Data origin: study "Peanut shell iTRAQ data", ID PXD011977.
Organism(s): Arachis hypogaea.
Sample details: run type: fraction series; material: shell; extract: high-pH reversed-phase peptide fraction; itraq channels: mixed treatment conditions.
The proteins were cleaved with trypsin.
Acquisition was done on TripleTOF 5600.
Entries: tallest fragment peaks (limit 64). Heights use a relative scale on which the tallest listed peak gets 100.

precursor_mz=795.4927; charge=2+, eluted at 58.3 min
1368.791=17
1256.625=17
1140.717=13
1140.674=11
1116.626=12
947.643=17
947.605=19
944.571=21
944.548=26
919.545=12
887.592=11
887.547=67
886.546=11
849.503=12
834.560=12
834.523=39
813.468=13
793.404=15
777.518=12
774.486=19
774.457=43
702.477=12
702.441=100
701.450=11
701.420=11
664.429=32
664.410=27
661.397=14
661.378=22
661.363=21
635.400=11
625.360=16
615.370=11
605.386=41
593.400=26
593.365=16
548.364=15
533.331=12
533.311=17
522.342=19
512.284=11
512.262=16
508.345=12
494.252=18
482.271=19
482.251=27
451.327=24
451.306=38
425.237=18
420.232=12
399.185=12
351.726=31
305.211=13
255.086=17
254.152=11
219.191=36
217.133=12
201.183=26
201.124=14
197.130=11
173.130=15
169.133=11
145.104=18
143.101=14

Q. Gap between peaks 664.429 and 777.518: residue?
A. The spacing comes out at 113.089. That corresponds to leucine or isoleucine (L/I), residue mass 113.084.

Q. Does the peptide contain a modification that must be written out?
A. Yes. Modification list: an iTRAQ 8-plex tag on K13.

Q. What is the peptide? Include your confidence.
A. SILSEILGIAAAK(itraq8) - 0.99

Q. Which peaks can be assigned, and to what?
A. y1 = 451.327, y3 = 593.400, y4 = 664.429, y5 = 777.518, y6 = 834.523, y7 = 947.605, b2 = 201.124, b8 = 813.468, y8-NH3(2+) = 522.342, b5-H2O = 512.262, b6-H2O = 625.360, a2 = 173.130, tag ion = 305.211

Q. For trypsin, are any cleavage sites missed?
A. No missed sites.

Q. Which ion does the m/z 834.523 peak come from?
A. The peak at m/z 834.523 belongs to y6, i.e. the last 6 residues (GIAAAK), charge 1+.

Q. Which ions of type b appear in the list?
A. b2 and b8.